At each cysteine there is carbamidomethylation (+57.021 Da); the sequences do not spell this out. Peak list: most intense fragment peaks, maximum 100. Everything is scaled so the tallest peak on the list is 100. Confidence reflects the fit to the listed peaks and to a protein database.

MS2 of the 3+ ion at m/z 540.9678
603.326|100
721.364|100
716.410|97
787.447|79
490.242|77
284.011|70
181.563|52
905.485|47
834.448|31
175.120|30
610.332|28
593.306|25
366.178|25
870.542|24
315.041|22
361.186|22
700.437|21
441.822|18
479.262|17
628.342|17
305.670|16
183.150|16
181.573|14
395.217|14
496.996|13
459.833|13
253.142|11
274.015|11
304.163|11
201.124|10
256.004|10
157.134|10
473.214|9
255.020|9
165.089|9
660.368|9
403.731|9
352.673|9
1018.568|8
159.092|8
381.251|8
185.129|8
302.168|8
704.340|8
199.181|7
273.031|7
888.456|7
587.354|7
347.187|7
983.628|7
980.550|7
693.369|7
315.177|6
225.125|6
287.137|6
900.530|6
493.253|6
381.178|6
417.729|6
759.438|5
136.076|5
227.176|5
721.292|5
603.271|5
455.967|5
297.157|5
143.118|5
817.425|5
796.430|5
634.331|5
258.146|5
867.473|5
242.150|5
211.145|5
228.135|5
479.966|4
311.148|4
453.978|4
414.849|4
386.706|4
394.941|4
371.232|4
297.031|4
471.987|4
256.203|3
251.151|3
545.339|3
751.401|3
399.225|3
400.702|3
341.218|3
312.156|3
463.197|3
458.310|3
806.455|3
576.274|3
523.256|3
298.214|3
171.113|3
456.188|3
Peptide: DIHLNQLAILWER
Confidence: 99%
Other contenders: none found
Modified residues: none
Chemical formula: C74H117N21O20
Theoretical neutral mass: 1619.8784 Da
Error: +2.0 ppm
Intensity explained: 58%
Bonds covered: 10 of 12
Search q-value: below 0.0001
Source protein: E3 ubiquitin-protein ligase UBR1 (UBR1, P19812)
Position in protein: 836-848
Organism: Saccharomyces cerevisiae
Order taken from the database: D1-H3
Identified fragments: int(LA-CO) 157.134 | imm. W 159.092 | y1 175.120 | int(LA) 185.129 | int(IL-CO) 199.181 | a2 201.124 | int(IL) 227.176 | int(LN) 228.135 | int(QL) 242.150 | int(IH) 251.151 | y2-NH3 287.137 | b5²⁺ 297.157 | int(LAI) 298.214 | y4²⁺ 302.168 | y2 304.163 | b6-NH3²⁺ 352.673 | b6²⁺ 361.186 | b3 366.178 | b7²⁺ 417.729 | y3-NH3 473.214 | b4 479.262 | y3 490.242 | int(HLNQ) 493.253 | b5-NH3 576.274 | b5 593.306 | y4 603.326 | a6 693.369 | b6-NH3 704.340 | y5 716.410 | b6 721.364 | y6 787.447 | a7 806.455 | b7-NH3 817.425 | b7 834.448 | b8-NH3 888.456 | y7 900.530 | b8 905.485 | b9 1018.568

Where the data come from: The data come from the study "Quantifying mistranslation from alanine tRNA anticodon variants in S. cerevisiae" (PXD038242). Sample species: Saccharomyces cerevisiae. Protease: trypsin. Which instrument and fragmentation? Orbitrap Eclipse and HCD.